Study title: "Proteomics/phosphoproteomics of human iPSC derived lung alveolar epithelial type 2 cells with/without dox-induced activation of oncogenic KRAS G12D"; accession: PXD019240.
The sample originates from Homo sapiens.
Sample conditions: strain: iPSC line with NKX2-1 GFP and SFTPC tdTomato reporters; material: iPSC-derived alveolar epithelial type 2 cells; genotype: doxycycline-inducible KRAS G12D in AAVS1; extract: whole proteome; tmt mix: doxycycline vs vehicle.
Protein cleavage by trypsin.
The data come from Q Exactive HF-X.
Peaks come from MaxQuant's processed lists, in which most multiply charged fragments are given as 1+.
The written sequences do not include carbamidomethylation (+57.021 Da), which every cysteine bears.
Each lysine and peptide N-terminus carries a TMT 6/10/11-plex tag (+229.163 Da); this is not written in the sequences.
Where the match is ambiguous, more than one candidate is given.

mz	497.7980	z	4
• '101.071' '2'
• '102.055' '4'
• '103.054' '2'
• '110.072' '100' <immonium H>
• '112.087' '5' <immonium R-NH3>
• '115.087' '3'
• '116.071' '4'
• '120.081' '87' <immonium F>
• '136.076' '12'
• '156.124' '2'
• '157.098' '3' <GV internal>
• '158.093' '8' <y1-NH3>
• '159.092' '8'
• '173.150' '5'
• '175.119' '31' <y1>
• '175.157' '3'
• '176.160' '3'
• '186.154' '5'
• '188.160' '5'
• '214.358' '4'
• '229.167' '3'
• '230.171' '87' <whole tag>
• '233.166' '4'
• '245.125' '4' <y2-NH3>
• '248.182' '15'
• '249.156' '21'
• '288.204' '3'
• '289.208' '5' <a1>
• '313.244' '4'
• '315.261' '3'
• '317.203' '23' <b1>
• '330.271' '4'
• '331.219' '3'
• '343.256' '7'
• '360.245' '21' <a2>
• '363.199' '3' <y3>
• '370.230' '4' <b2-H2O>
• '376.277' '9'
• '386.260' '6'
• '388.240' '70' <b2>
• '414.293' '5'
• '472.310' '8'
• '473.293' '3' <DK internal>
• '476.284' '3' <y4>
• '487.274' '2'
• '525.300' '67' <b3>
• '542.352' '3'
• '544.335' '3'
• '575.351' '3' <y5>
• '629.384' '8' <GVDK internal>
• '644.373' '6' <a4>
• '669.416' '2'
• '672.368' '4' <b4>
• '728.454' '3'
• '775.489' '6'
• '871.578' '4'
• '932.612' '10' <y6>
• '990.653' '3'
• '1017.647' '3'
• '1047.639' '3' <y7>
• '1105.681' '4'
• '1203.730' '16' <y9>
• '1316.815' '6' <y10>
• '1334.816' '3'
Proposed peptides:
1. SAHFLGVDKVITSR, 99%
Monoisotopic mass: 1987.1620 Da
Error: +0.4 ppm
Intensity explained: 75%
Bonds covered: 11 of 13
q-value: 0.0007
From protein: rRNA methyltransferase 1, mitochondrial (MRM1, Q6IN84)
Taxon: Homo sapiens
Measured neutral mass: 1987.163 Da